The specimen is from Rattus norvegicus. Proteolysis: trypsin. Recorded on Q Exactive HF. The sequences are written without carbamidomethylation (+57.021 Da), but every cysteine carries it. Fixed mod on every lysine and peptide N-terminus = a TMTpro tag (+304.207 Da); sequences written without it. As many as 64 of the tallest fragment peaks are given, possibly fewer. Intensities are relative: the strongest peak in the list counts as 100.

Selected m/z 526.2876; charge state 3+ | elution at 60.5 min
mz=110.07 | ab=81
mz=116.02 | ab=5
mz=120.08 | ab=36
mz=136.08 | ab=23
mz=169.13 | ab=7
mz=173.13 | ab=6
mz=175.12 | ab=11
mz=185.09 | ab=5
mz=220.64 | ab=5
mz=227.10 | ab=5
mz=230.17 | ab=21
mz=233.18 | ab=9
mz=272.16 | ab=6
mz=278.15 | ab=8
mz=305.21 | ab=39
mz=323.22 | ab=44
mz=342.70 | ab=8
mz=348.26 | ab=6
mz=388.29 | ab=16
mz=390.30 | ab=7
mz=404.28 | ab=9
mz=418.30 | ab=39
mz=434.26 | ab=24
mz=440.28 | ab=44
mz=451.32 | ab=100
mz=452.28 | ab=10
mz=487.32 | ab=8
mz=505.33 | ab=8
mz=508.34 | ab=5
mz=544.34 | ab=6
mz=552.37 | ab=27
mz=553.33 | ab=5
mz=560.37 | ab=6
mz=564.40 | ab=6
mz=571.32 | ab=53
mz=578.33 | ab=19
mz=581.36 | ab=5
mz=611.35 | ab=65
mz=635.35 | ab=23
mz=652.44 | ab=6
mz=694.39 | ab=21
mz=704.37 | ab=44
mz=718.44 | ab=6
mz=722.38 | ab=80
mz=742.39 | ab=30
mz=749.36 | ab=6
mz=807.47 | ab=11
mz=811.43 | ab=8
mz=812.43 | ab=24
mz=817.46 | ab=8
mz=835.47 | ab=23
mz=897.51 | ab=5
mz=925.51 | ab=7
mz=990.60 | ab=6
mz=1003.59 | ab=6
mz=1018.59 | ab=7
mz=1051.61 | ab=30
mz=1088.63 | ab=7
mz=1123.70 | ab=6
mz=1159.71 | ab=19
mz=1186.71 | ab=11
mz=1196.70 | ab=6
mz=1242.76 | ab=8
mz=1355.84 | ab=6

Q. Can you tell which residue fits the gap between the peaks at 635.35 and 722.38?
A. They sit 87.03 apart, and that matches serine (S) (residue mass 87.03).

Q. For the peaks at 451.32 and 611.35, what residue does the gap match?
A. Between the peaks lies a gap of 160.03, matching cysteine (C) with carbamidomethylation, for which the residue mass is 160.03.

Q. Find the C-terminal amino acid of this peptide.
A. Lysine, K.

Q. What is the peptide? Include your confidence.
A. LCGSIMCK (0.99)

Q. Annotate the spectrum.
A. 451.32 [y1], 722.38 [b4], 611.35 [y2], 704.37 [b4-18], 305.21 [tag ion], 418.30 [b1], 742.39 [y3], 835.47 [b5], 635.35 [b3], 694.39 [a4], 578.33 [b2], 807.47 [a5], 817.46 [b5-18], 390.30 [a1]

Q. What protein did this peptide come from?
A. Rabenosyn, RAB effector (Rbsn, D3ZL11), residues 180 to 187.

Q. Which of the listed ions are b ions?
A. b1, b2, b3, b4 and b5.

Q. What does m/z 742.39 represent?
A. The ion y3 gives the peak at m/z 742.39; it corresponds to the last 3 residues (MCK), charge 1+.

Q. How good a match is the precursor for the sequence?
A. Against the calculated m/z of 526.2884, the error is -1.4 ppm.